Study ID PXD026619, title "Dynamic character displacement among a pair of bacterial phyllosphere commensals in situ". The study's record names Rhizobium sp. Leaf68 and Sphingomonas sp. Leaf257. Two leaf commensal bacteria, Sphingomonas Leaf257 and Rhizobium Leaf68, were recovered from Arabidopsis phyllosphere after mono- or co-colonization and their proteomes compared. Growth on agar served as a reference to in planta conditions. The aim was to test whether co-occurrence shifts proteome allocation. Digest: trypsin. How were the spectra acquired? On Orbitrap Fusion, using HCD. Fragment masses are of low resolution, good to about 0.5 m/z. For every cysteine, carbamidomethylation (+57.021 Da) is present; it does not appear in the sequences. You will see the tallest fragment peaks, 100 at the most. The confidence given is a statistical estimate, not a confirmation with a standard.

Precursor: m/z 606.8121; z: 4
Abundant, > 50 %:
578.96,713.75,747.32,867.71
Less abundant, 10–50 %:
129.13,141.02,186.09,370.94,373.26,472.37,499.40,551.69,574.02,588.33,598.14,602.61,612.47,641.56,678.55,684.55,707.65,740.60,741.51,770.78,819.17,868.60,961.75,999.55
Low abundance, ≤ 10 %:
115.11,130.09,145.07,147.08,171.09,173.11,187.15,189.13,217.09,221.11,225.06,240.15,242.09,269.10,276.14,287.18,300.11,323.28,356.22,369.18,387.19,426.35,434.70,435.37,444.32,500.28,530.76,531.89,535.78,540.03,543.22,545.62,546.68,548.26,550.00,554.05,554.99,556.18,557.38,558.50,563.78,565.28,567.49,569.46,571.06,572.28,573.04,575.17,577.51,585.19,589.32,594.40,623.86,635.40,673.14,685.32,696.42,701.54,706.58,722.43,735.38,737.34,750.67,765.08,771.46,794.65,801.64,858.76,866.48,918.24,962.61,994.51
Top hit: GGATSESTPPKGVEEEKPAKPAEK
Assignment confidence: 98%
PTMs: none; Chemical formula: C103H170N28O39; Calculated mass: 2423.2180 Da; Precursor mass error: +0.5 ppm; Intensity explained: 47%; Bond coverage: 13 of 23; Stretches of unproven order: S7-T8, P10-K11, G12-E15, E16-K17, P18-K20, P21-A22
Annotation: 115.11 (b(2)); 129.13 (y(1)-H2O); 147.08 (y(1)); 186.09 (b(3)); 276.14 (y(2)); 287.18 (b(4)); 356.22 (b(5)-H2O); 370.94 (y(7)^2); 444.32 (y(4)); 499.40 (y(9)^2); 578.96 (y(16)^3); 602.61 (prec-H2O^4); 684.55 (y(19)^3); 706.58 (y(13)^2); 713.75 (y(20)^3); 740.60 (y(7)); 741.51 (y(7)+i); 747.32 (y(21)^3); 819.17 (y(15)^2); 867.71 (y(16)^2); 918.24 (y(17)^2 or b(19)-H2O^2); 961.75 (y(18)^2)